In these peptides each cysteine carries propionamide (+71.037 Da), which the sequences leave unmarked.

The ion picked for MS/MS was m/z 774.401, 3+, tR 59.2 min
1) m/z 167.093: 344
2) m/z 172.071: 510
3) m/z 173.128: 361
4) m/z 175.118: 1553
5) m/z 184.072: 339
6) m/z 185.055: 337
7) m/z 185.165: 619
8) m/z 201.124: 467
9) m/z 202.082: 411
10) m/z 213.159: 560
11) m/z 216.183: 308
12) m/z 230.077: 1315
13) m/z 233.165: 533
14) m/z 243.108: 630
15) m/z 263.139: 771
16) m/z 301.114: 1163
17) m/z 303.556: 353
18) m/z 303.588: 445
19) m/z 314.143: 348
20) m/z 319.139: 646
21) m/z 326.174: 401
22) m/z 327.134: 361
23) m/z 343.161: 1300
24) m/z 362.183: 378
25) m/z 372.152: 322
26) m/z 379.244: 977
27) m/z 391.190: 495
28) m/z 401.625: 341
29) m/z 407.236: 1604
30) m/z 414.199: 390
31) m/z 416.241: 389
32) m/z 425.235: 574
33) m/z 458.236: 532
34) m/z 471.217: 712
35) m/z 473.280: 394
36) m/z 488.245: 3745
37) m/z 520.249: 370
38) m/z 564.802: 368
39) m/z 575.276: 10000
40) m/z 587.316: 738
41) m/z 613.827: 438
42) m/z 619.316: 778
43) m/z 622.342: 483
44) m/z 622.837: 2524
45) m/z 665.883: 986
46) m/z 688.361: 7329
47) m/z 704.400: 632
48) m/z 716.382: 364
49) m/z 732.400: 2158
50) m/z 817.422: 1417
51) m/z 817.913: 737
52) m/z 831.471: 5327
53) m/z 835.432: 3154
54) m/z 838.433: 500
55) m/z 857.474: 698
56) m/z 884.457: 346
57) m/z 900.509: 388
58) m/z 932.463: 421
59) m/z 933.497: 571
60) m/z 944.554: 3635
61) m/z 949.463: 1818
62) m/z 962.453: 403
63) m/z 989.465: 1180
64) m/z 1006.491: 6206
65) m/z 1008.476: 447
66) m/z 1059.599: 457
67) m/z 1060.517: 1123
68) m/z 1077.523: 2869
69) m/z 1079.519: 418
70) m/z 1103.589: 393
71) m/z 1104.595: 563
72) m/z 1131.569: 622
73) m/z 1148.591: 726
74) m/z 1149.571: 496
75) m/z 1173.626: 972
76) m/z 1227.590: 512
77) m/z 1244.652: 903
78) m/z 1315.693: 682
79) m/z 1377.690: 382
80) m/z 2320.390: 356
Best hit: VIGHPDIVIN(deam)NAAGNFISPSER
Match confidence: 50%
Lower-ranked matches: VIGHPDIVINN(deam)AAGNFISPSER - 45%
Localization is not certain.
Peak identities (top candidate): y1 at 175.12; y3 at 391.19; y4 at 488.25; y5 at 575.28; y6 at 688.36; y7 at 835.43; y8 at 949.46; y9 at 1006.49; y10 at 1077.52; b2 at 213.16; b4 at 407.24; b6 at 619.32; b7 at 732.40; b8 at 831.47; b8 2+ at 416.24; b9 at 944.55; b10 at 1059.60; b11 at 1173.63; b11 2+ at 587.32; b12 at 1244.65; b12 2+ at 622.84; b13 at 1315.69; b16 2+ at 817.42; y4-NH3 at 471.22; y9-NH3 at 989.47; y10-NH3 at 1060.52; b12-H2O 2+ at 613.83; a2 at 185.17; a4 at 379.24; internal GN at 172.07; internal IS-CO at 173.13; internal IS at 201.12; internal N(deam)N-CO at 202.08; internal N(deam)N at 230.08; internal AGN at 243.11; internal N(deam)NA at 301.11; internal NAAG at 314.14; internal GNF at 319.14; internal IN(deam)N at 343.16; internal N(deam)NAA at 372.15; internal IN(deam)NA at 414.20; internal PDIV at 425.24

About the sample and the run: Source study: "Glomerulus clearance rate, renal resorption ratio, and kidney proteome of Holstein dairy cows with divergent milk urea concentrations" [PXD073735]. The specimen is from Bos taurus. The sample: strain: German Holstein; material: kidney cortex and medulla; medium: total mixed ration, 15% crude protein. Digestion enzyme: trypsin. Instrument of acquisition: Q Exactive HF.